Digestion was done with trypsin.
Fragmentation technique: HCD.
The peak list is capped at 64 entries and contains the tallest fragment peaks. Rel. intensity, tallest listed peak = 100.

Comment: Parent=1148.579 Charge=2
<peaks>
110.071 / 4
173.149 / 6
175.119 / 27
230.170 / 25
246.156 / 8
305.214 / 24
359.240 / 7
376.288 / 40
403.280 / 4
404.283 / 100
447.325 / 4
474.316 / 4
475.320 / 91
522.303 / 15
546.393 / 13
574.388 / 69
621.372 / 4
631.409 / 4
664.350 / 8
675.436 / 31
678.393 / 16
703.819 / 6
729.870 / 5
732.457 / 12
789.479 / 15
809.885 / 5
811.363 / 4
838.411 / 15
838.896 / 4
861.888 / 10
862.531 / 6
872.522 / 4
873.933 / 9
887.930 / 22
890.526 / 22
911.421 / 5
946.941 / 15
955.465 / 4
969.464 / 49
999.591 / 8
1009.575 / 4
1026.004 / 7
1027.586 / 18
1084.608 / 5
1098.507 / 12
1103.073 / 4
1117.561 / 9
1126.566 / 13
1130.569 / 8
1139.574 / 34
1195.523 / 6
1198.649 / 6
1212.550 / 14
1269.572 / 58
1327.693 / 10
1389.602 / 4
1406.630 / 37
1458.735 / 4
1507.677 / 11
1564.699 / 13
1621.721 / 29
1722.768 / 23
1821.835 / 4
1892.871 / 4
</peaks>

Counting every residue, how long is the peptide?
Residue count: 19.

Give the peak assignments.
404.28 (b1) | 475.32 (b2) | 574.39 (b3) | 1269.57 (y11) | 969.46 (y8) | 376.29 (a1) | 1406.63 (y12) | 1139.57 (parent-H2O^2) | 675.44 (b4) | 1621.72 (y15) | 175.12 (y1) | 305.21 (tag ion) | 1722.77 (y16) | 887.93 (b15^2) | 890.53 (b7) | 1027.59 (b8) | 678.39 (y6) | 522.30 (y4) | 946.94 (y18^2) | 789.48 (b6) | 1212.55 (y10) | 1564.70 (y14) | 546.39 (a3) | 1098.51 (y9) | 732.46 (b5) | 1507.68 (y13) | 861.89 (y16^2) | 1327.69 (b11) | 999.59 (a8) | 664.35 (b11^2) | 246.16 (y2) | 359.24 (y3) | 1026.00 (b17^2) | 1195.52 (y10-NH3) | 1198.65 (b10) | 862.53 (a7) | 703.82 (y12^2) | 809.89 (b13^2) | 729.87 (b12^2) | 1084.61 (b9) | 911.42 (y17^2) | 621.37 (y5) | 447.33 (a2) | 1892.87 (y18) | 1009.58 (b8-H2O) | 1458.74 (b12) | 110.07 (imm H) | 1389.60 (y12-NH3) | 811.36 (y15^2) | 872.52 (b7-H2O) | 1821.84 (y17)

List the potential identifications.
1. [TMTpro]-VAVTGGTHGNEMC[Carbamidomethyl]GVYLAR 99%

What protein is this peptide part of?
N-acyl-aromatic-L-amino acid amidohydrolase (carboxylate-forming) (Acy3, Q91XE4, Mus musculus), residues 14 to 32.

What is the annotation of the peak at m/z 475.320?
The ion observed at m/z 475.320 is b2. It represents the first 2 residues (VA), charge 1+.

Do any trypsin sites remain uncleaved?
No site was missed.